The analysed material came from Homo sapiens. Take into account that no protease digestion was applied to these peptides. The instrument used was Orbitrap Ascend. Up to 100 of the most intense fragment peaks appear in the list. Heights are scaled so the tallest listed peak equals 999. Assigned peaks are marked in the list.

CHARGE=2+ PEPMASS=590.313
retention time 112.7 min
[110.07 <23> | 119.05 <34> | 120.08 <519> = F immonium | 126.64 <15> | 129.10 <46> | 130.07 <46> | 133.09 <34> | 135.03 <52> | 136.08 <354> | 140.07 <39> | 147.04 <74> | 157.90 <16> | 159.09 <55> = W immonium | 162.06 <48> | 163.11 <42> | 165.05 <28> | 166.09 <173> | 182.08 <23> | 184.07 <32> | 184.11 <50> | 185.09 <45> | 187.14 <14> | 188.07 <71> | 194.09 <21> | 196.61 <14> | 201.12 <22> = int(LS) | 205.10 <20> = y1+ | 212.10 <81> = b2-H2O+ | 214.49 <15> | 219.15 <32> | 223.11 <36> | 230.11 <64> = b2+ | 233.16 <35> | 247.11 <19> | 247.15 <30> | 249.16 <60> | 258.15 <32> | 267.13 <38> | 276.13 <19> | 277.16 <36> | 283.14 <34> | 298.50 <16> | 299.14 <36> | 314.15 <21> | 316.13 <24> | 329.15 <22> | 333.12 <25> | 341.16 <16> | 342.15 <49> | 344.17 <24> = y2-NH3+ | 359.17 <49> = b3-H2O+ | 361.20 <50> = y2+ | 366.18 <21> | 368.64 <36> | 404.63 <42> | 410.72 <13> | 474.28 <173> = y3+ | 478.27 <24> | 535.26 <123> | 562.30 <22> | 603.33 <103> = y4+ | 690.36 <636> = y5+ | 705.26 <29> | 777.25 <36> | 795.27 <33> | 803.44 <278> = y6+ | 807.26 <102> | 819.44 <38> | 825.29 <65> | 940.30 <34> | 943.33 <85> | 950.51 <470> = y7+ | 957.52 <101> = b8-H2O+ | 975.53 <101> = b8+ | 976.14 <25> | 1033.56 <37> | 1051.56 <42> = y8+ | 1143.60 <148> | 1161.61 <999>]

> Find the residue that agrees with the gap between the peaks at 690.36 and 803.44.
With a residue mass of 113.08, leucine or isoleucine (L/I) matches the gap of 113.08.

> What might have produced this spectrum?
{"QTFLSEIRW": 0.99}

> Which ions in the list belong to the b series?
b2 and b8.

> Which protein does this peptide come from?
Single-stranded DNA-binding protein 2 (SSBP2, P81877), residues 40 to 48; it is shared, with other genes numbering 2.

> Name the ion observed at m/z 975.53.
The signal at m/z 975.53 is annotated b8+: the first 8 residues (QTFLSEIR), charge 1+.

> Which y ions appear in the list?
y1, y2, y3, y4, y5, y6, y7 and y8.